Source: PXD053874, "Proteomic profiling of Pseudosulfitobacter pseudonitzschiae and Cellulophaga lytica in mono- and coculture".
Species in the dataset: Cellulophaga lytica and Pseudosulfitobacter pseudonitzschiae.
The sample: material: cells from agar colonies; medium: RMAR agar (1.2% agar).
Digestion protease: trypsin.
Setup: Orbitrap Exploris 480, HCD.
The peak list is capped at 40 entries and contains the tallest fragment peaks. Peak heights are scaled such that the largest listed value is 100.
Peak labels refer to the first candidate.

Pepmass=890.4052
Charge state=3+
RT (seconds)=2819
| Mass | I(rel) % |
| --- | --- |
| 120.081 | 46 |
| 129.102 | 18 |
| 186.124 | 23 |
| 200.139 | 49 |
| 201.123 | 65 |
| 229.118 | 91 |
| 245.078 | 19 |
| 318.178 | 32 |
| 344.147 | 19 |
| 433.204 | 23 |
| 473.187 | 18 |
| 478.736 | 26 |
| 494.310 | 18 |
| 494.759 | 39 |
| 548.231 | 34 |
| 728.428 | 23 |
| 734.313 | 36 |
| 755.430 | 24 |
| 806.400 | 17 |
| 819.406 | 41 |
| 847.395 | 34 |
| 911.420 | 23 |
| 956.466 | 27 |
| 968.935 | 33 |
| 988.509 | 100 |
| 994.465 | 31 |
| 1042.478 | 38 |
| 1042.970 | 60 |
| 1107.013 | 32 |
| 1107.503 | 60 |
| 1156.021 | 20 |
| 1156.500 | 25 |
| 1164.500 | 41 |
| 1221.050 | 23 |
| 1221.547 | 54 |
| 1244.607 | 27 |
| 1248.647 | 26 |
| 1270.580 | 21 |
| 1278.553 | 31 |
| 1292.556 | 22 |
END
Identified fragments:
318.178,y3 +NGK
433.204,y4 +D
548.231,y5 +D
734.313,y6 +W
847.395,y7 +L
994.465,y8 +F
1244.607,y10 +HL
911.420,y14 2+
968.935,y15 2+ +D
1042.478,y16 2+ +F
1164.500,y18 2+ +DE
1221.050,y19 2+ +L
1278.553,y20 2+ +D
229.118,b2 +ID
129.102,y1-H2O
186.124,y2-H2O
201.123,a2
245.078,int DE
344.147,int DLD
473.187,int DLDE
120.081,F immonium
1221.547,y19 2+ 13C
Match: IDLDEFDNYYHHLFLWDDNGK, probability 99%
Modified residues: none
Backbone bonds with an ion: 13 of 20
Taxon: Cellulophaga lytica
Neutral mass: 2668.194 Da
Order taken from the database: D4-E5, N8-H11, H12-L13, N19-K21